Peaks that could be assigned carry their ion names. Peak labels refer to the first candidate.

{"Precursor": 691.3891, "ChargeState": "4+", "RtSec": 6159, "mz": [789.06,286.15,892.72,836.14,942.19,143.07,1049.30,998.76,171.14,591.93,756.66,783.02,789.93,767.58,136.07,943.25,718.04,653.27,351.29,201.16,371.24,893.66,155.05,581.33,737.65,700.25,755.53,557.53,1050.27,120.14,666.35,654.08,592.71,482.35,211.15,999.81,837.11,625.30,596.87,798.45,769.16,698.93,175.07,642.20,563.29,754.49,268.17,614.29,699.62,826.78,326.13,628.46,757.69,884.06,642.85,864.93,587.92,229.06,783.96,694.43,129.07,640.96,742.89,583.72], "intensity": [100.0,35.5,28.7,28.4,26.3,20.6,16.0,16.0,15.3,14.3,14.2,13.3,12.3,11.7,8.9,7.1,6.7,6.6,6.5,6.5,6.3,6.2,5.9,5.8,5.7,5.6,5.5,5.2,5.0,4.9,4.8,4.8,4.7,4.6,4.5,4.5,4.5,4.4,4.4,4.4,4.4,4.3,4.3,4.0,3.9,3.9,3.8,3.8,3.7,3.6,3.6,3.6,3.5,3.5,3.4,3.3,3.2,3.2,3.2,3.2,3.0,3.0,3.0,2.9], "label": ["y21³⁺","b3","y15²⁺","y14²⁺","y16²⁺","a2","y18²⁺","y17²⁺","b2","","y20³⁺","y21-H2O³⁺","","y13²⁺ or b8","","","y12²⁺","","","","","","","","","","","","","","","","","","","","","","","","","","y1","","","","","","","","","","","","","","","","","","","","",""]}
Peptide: GIDLPGLTLVIHVEIPRDAEALQHR
Certainty: 0.99
Competing matches: none in contention
Monoisotopic mass: 2761.5239 Da
Matched intensity: 58%
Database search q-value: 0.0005
Neutral mass: 2761.527 Da
Order not shown by the fragments: G1-I2, G6-L7, H12-V13, E14-H24

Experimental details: The study's record names Rhizobium sp. Leaf68 and Sphingomonas sp. Leaf257. Cleavage enzyme: trypsin. Peptides were fragmented with HCD and the spectra were recorded on Orbitrap Fusion. Fragment tolerance: 0.5 m/z.